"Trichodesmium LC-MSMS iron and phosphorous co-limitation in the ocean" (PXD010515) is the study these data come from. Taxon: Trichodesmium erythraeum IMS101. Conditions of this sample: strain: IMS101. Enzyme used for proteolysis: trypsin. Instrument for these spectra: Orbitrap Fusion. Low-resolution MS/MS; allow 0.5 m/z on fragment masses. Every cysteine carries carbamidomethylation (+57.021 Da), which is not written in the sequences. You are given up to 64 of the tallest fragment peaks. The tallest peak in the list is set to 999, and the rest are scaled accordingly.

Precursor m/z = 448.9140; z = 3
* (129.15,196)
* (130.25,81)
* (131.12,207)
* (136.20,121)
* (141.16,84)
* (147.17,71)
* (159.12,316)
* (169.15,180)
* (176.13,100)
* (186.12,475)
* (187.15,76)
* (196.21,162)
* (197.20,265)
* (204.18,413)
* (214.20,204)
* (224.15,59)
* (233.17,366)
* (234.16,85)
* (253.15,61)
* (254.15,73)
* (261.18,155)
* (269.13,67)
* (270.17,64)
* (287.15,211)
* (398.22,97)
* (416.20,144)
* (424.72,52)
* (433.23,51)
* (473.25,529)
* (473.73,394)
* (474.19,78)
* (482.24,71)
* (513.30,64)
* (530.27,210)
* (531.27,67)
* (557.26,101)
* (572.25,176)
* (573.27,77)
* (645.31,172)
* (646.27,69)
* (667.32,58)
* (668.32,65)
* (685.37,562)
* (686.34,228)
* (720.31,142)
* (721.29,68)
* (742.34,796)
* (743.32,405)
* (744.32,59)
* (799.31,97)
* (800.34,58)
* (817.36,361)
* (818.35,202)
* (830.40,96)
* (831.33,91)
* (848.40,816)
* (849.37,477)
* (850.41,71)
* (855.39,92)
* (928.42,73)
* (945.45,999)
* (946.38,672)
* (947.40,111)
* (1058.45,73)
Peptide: TGQLPYLRPDGK [very strong, 99%]
Mods: none; Elemental formula: C60H97N17O18; Matched intensity: 57%; Bond coverage: 9 of 11; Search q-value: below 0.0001; Source protein: S-adenosylmethionine synthase (metK, Q10VU5); Location: 166-177; Species: Trichodesmium erythraeum
Fragment matches:
* (129.15,196) y1-H2O
* (130.25,81) ?
* (131.12,207) a2
* (136.20,121) immonium Y
* (141.16,84) ?
* (147.17,71) y1
* (159.12,316) b2
* (169.15,180) ?
* (176.13,100) ?
* (186.12,475) y2-H2O
* (187.15,76) ?
* (196.21,162) ?
* (197.20,265) ?
* (204.18,413) y2
* (214.20,204) ?
* (224.15,59) ?
* (233.17,366) ?
* (234.16,85) ?
* (253.15,61) ?
* (254.15,73) ?
* (261.18,155) ?
* (269.13,67) b3-H2O
* (270.17,64) ?
* (287.15,211) b3
* (398.22,97) y4-H2O
* (416.20,144) y4
* (424.72,52) y7 2+
* (433.23,51) ?
* (473.25,529) y8 2+
* (473.73,394) ?
* (474.19,78) ?
* (482.24,71) ?
* (513.30,64) ?
* (530.27,210) y9 2+
* (531.27,67) ?
* (557.26,101) ?
* (572.25,176) y5
* (573.27,77) y5 13C
* (645.31,172) ?
* (646.27,69) ?
* (667.32,58) y6-H2O
* (668.32,65) y6-NH3
* (685.37,562) y6
* (686.34,228) y6 13C
* (720.31,142) ?
* (721.29,68) ?
* (742.34,796) ?
* (743.32,405) ?
* (744.32,59) ?
* (799.31,97) ?
* (800.34,58) ?
* (817.36,361) ?
* (818.35,202) ?
* (830.40,96) y7-H2O
* (831.33,91) ?
* (848.40,816) y7
* (849.37,477) y7 13C
* (850.41,71) ?
* (855.39,92) ?
* (928.42,73) y8-NH3
* (945.45,999) y8
* (946.38,672) y8 13C
* (947.40,111) ?
* (1058.45,73) y9